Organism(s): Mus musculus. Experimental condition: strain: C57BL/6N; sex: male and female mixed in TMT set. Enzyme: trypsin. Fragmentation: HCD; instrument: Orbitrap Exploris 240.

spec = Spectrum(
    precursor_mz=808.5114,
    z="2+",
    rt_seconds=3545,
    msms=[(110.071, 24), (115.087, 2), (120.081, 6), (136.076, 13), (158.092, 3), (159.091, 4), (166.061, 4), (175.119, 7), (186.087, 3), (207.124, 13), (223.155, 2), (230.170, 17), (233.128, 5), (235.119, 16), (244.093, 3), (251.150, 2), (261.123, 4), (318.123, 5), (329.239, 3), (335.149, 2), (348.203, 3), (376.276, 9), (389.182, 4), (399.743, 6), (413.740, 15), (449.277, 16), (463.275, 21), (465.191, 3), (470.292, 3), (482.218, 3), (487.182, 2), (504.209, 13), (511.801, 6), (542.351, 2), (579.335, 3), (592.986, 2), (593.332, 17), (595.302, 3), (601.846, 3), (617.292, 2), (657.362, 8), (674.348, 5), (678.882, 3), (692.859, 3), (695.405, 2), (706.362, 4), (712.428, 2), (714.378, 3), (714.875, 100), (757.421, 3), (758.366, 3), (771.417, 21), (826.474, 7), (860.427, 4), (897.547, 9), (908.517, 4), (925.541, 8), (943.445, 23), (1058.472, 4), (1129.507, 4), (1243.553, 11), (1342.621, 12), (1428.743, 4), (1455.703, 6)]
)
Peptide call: (tmt)-VVNISSLQGLK(tmt) - 90%
Molecular formula: C67[13C]8H132N16[15N]2O20
Monoisotopic mass: 1615.0074 Da
Bond coverage: 3 of 10
Protein match: Carbonyl reductase [NADPH] 3 (Cbr3, Q8K354)
Position in protein: 135-145
Species: Mus musculus
Ions assigned: y1 = 376.276 | b1 = 329.239 | b3 = 542.351 | b7-NH3 = 925.541 | intact tag = 230.170
Likely co-fragmented peptide: (tmt)-RTPQNVPYQDLPHLVNADGQYLFC(cam)R (4+, m/z 808.42): y1 = 175.119 | y2 = 335.149 | y3 = 482.218 | y4 = 595.302 | b4 = 712.428 | y5 = 758.366 | b5 = 826.474 | y7 = 943.445 | y8 = 1058.472 | y9 = 1129.507 | y10 = 1243.553 | y11 = 1342.621 | b10 = 1428.743 | y12 = 1455.703